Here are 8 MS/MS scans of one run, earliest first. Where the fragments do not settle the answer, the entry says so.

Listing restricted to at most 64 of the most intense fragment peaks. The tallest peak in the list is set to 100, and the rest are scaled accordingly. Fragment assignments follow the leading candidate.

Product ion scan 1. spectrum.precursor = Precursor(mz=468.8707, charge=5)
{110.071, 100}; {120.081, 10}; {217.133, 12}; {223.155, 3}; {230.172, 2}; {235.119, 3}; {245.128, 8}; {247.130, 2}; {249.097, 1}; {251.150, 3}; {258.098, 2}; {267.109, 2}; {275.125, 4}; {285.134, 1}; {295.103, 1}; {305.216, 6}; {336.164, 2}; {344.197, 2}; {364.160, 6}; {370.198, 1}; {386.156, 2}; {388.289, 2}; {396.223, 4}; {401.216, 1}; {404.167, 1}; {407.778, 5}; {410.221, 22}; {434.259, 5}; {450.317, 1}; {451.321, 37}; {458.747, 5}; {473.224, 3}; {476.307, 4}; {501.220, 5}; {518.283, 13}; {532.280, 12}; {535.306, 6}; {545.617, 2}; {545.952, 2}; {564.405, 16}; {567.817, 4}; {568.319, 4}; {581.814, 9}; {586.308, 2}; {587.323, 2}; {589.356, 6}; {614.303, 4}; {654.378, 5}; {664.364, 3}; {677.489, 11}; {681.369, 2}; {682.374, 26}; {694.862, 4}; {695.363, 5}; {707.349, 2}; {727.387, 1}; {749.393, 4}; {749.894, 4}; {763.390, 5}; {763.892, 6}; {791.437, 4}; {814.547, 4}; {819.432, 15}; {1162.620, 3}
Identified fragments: 451.321 y1 | 564.405 y2 | 677.489 y3 | 814.547 y4 | 407.778 y4++ | 476.307 y5++ | 589.356 y7++ | 434.259 b1 | 535.306 b2 | 682.374 b3 | 819.432 b4 | 410.221 b4++ | 458.747 b5++ | 532.280 b6++ | 1162.620 b7 | 581.814 b7++ | 694.862 b9++ | 763.390 b10++ | 664.364 b3-H2O | 401.216 b4-H2O++ | 654.378 a3 | 791.437 a4 | 217.133 internal PF-CO | 223.155 internal HL-CO | 235.119 internal HP | 245.128 internal PF | 247.130 internal HH-CO | 249.097 internal EH-H2O | 251.150 internal HL | 267.109 internal EH | 275.125 internal HH | 285.134 internal FH | 344.197 internal PFV | 364.160 internal PEH | 386.156 internal EHH-H2O | 404.167 internal EHH | 501.220 internal PEHH | 614.303 internal PEHHL | 707.349 internal PFVPEH | 727.387 internal PEHHLI | 110.071 H immonium | 120.081 F immonium | 305.216 tag ion | 695.363 b9++ isotope | 763.892 b10++ isotope
First choice: [+304.2071]-ETFHPFVPEHHLIK[+304.2071] isolated at M+1
Estimated confidence: firm, 99%

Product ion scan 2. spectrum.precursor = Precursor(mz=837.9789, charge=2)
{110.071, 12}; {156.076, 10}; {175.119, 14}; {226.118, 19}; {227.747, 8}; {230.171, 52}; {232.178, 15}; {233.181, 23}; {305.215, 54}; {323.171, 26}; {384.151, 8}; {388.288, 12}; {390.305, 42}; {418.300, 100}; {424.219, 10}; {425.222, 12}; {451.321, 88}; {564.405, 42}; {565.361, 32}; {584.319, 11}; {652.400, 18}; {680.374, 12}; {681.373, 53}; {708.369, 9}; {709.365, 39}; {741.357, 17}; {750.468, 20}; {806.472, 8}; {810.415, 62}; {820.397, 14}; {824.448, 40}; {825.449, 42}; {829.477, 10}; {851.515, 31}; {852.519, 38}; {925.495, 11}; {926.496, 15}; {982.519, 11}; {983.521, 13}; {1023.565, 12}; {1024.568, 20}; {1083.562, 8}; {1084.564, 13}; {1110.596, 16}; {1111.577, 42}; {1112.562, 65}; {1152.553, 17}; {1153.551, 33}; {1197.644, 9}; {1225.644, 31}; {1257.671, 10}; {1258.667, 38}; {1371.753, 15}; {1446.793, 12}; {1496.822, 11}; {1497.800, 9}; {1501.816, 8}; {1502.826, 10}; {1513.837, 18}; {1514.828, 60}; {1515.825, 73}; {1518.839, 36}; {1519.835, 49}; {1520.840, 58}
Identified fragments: 451.321 y1 | 564.405 y2 | 750.468 y4 | 851.515 y5 | 1023.565 y7 | 1110.596 y8 | 1257.671 y9 | 418.300 b1 | 652.400 b3 | 824.448 b5 | 925.495 b6 | 982.519 b7 | 390.305 a1 | 829.477 precursor-NH3++ | 305.215 tag ion | 825.449 b5 isotope | 983.521 b7 isotope
First choice: [+304.2071]-LFSGDTGEIK[+304.2071]
Estimated confidence: firm, 99%

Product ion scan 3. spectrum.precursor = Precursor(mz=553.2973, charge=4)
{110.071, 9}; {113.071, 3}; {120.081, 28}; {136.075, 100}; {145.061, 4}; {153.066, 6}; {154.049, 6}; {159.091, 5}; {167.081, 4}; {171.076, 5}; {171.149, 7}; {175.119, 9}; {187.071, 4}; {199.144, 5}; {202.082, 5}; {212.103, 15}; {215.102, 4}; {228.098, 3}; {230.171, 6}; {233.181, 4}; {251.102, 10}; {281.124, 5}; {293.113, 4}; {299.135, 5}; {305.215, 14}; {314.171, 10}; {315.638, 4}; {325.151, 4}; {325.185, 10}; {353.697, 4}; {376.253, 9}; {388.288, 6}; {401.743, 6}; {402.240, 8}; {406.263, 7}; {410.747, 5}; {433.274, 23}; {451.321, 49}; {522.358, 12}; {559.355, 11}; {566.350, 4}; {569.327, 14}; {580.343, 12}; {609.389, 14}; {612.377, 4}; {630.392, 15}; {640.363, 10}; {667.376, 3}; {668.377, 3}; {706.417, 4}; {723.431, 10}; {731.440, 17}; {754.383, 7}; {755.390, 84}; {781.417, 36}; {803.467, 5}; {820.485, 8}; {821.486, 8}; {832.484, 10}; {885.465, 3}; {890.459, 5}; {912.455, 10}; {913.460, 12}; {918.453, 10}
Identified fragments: 451.321 y1 | 522.358 y2 | 609.389 y3 | 723.431 y4 | 820.485 y5 | 410.747 y5++ | 376.253 b1 | 433.274 b2 | 580.343 b3 | 667.376 b4 | 781.417 b6 | 912.455 b7 | 803.467 y5-NH3 | 401.743 y5-H2O++ | 145.061 internal SG | 171.149 internal VV-CO | 199.144 internal VV | 202.082 internal NS | 212.103 internal PN | 215.102 internal VD | 281.124 internal PNS-H2O | 299.135 internal PNS | 314.171 internal VVD | 120.081 F immonium | 136.075 Y immonium | 305.215 tag ion | 668.377 b4 isotope | 821.486 y5 isotope | 913.460 b7 isotope
First choice: [+304.2071]-AGFSGGMVVDYPNSAK[+304.2071] isolated at M+2
Estimated confidence: firm, 99%

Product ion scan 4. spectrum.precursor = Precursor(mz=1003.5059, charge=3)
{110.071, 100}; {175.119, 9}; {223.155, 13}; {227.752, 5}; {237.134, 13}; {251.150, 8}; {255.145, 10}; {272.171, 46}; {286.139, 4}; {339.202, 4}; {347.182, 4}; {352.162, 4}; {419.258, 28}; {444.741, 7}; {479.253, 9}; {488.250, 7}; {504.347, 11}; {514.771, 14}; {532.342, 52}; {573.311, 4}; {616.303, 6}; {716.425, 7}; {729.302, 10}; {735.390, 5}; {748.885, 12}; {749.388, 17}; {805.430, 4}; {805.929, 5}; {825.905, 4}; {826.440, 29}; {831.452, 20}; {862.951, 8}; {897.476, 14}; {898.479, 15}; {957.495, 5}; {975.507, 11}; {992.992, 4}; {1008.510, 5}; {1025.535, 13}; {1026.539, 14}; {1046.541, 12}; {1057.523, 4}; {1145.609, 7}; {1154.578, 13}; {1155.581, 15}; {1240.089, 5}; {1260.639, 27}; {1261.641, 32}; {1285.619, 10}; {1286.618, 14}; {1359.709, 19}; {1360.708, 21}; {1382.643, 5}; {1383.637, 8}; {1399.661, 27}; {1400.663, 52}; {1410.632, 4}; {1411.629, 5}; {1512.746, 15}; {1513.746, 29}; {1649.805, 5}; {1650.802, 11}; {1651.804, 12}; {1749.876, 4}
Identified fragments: 175.119 y1 | 272.171 y2 | 488.250 y4 | 616.303 y5 | 826.440 y7 | 897.476 y8 | 1025.535 y9 | 1154.578 y10 | 1285.619 y11 | 1399.661 y12 | 1512.746 y13 | 1649.805 y14 | 419.258 b1 | 532.342 b2 | 716.425 b4 | 831.452 b5 | 975.507 b7 | 1046.541 b8 | 1145.609 b9 | 1260.639 b10 | 1359.709 b11 | 748.885 b12++ | 805.430 b13++ | 255.145 y2-NH3 | 1008.510 y9-NH3 | 1382.643 y12-NH3 | 1286.618 y24-H2O++ | 957.495 b7-H2O | 504.347 a2 | 223.155 internal HI-CO | 237.134 internal VH | 251.150 internal HI | 286.139 internal AVD | 339.202 internal PIQ | 352.162 internal DVH | 110.071 H immonium | 749.388 b12++ isotope | 805.929 b13++ isotope | 898.479 y8 isotope | 1026.539 y9 isotope | 1155.581 y10 isotope | 1261.641 b10 isotope | 1360.708 b11 isotope | 1383.637 y12-NH3 isotope
First choice: [+304.2071]-NLPSDGSAVDVHINMEQAPIQSEPR
Estimated confidence: firm, 99%

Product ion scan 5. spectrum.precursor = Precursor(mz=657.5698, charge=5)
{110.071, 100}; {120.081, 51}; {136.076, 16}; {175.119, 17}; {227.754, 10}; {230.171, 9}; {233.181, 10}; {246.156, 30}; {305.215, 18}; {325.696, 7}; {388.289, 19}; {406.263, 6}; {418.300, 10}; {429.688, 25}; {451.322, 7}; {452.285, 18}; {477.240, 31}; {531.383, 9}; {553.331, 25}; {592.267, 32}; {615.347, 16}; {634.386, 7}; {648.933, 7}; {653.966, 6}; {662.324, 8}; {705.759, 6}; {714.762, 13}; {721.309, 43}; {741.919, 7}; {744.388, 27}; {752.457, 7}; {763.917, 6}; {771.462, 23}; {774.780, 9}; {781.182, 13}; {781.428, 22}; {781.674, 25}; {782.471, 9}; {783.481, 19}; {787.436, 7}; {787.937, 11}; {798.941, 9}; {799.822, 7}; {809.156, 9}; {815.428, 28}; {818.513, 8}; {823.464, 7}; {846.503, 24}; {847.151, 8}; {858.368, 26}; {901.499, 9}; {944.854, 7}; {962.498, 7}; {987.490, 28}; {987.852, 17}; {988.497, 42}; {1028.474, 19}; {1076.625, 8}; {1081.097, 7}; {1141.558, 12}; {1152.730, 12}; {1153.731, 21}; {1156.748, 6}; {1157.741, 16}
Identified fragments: 175.119 y1 | 477.240 y4 | 592.267 y5 | 721.309 y6 | 858.368 y7 | 429.688 y7++ | 1028.474 y9 | 1141.558 y10 | 787.436 y11++ | 452.285 b1 | 615.347 b2 | 744.388 b3 | 815.428 b4 | 962.498 b5 | 634.386 internal SK[+304.2071]N | 110.071 H immonium | 120.081 F immonium | 136.076 Y immonium | 305.215 tag ion | 787.937 y11++ isotope
First choice: [+304.2071]-FYEAFSK[+304.2071]NLK[+304.2071]LGIHEDSTNR isolated at M+2
Estimated confidence: good, 95%
Could also be: [+304.2071]-FYEAFSK[+304.2071]N[+0.9840]LK[+304.2071]LGIHEDSTNR isolated at M+1 - speculative, 5%
The extra dalton could be deamidation or an isotope peak.

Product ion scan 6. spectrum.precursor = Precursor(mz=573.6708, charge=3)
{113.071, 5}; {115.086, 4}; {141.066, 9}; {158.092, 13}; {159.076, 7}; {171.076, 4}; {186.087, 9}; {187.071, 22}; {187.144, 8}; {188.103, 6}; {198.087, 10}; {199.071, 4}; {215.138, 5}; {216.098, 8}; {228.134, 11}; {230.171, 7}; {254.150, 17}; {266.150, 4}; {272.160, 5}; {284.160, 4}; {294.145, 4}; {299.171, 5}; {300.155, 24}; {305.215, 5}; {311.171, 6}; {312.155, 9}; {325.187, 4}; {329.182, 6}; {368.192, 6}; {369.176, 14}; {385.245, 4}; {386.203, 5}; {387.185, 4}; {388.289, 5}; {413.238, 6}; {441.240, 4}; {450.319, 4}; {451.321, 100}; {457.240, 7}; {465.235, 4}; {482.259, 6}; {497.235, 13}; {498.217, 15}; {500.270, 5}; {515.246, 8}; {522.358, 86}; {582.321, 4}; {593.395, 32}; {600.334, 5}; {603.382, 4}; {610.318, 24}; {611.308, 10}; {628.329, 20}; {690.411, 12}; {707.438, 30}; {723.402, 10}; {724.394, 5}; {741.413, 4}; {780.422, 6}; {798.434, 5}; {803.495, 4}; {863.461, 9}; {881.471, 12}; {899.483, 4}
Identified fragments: 451.321 y1 | 522.358 y2 | 593.395 y3 | 707.438 y4 | 216.098 b2 | 329.182 b3 | 386.203 b4 | 515.246 b5 | 628.329 b6 | 741.413 b7 | 798.434 b8 | 899.483 b9 | 690.411 y4-NH3 | 803.495 y5-NH3 | 198.087 b2-H2O | 199.071 b2-NH3 | 311.171 b3-H2O | 312.155 b3-NH3 | 368.192 b4-H2O | 369.176 b4-NH3 | 497.235 b5-H2O | 498.217 b5-NH3 | 610.318 b6-H2O | 611.308 b6-NH3 | 723.402 b7-H2O | 724.394 b7-NH3 | 780.422 b8-H2O | 881.471 b9-H2O | 188.103 a2 | 600.334 a6 | 141.066 internal GT-H2O | 158.092 internal NA-CO | 159.076 internal GT | 186.087 internal NA | 187.071 internal GE | 187.144 internal TL-CO | 215.138 internal TL | 228.134 internal LN | 254.150 internal IGT-H2O | 272.160 internal IGT | 299.171 internal LNA | 300.155 internal LGE | 385.245 internal LIGT | 387.185 internal SLGE | 413.238 internal LGEL | 305.215 tag ion
First choice: QSLGELIGTLNAAK[+304.2071]
Estimated confidence: firm, 99%

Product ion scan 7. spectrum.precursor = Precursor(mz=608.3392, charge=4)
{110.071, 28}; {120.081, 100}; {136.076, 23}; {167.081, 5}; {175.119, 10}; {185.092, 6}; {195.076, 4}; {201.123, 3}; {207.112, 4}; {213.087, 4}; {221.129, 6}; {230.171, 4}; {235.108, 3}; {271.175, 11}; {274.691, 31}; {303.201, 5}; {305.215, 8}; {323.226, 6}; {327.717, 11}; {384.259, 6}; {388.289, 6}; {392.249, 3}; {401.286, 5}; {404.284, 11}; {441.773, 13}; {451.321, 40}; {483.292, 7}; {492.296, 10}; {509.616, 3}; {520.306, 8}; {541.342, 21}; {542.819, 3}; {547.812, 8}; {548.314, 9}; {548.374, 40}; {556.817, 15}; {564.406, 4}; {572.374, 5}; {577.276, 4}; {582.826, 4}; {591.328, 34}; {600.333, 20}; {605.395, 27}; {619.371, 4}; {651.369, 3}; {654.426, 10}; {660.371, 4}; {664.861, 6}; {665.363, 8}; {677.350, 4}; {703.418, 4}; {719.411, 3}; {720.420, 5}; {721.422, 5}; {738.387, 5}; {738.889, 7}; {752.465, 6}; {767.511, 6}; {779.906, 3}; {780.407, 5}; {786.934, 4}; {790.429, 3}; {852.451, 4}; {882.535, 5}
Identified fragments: 451.321 y1 | 548.374 y2 | 274.691 y2++ | 605.395 y3 | 303.201 y3++ | 752.465 y4 | 404.284 b1 | 541.342 b2 | 271.175 b2++ | 654.426 b3 | 327.717 b3++ | 767.511 b4 | 384.259 b4++ | 882.535 b5 | 441.773 b5++ | 492.296 b6++ | 556.817 b7++ | 600.333 b8++ | 738.387 b10++ | 483.292 b6-H2O++ | 547.812 b7-H2O++ | 591.328 b8-H2O++ | 664.861 b9-H2O++ | 779.906 b11-H2O++ | 207.112 internal SF-CO | 235.108 internal SF | 110.071 H immonium | 120.081 F immonium | 305.215 tag ion | 548.314 b7-H2O++ isotope | 665.363 b9-H2O++ isotope | 738.889 b10++ isotope | 780.407 b11-H2O++ isotope
First choice: [+304.2071]-VHILDTESFETTFGPK[+304.2071] isolated at M+1
Estimated confidence: firm, 99%

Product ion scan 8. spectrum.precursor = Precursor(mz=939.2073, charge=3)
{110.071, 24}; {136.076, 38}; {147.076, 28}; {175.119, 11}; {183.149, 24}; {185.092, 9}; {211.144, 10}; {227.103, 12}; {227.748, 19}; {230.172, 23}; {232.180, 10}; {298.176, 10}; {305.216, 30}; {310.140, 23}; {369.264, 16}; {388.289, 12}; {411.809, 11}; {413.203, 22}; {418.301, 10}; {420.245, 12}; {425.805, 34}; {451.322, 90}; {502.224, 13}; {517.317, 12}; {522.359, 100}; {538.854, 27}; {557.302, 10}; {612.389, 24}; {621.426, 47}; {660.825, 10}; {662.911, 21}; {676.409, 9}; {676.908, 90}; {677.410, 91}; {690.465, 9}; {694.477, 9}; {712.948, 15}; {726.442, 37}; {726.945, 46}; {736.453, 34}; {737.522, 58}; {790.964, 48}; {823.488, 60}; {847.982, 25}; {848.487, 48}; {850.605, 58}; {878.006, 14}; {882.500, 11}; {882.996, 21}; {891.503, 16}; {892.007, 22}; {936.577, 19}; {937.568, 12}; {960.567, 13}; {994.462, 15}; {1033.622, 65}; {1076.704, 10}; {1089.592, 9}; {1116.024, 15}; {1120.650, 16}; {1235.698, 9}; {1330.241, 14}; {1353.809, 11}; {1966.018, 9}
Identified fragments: 451.322 y1 | 522.359 y2 | 621.426 y3 | 736.453 y4 | 823.488 y5 | 936.577 y6 | 1033.622 y7 | 517.317 y7++ | 1120.650 y8 | 737.522 b1 | 369.264 b1++ | 850.605 b2 | 425.805 b2++ | 1076.704 b4 | 538.854 b4++ | 612.389 b5++ | 676.908 b6++ | 726.442 b7++ | 790.964 b8++ | 847.982 b9++ | 891.503 b10++ | 882.500 b10-H2O++ | 882.996 b10-NH3++ | 183.149 internal IP-CO | 185.092 internal SP | 211.144 internal IP | 227.103 internal PE | 298.176 internal SPL | 413.203 internal PLSD | 305.216 tag ion | 677.410 b6++ isotope | 726.945 b7++ isotope | 848.487 b9++ isotope | 892.007 b10++ isotope
First choice: [+304.2071]-K[+304.2071]IPEFEVENSPLSDVAK[+304.2071] isolated at M+1
Estimated confidence: fair, 70%
Could also be: [+304.2071]-K[+304.2071]IPEFEVEN[+0.9840]SPLSDVAK[+304.2071] - speculative, 20%
The extra dalton could be deamidation or an isotope peak.

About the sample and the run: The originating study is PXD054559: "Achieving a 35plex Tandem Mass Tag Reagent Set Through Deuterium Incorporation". Species sampled: Homo sapiens. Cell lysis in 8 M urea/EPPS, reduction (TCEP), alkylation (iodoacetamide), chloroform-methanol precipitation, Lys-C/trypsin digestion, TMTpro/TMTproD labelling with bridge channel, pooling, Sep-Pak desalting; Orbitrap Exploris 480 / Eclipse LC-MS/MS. Sample conditions: material: cells. Proteins were cut into peptides with trypsin. Fragmentation used: HCD.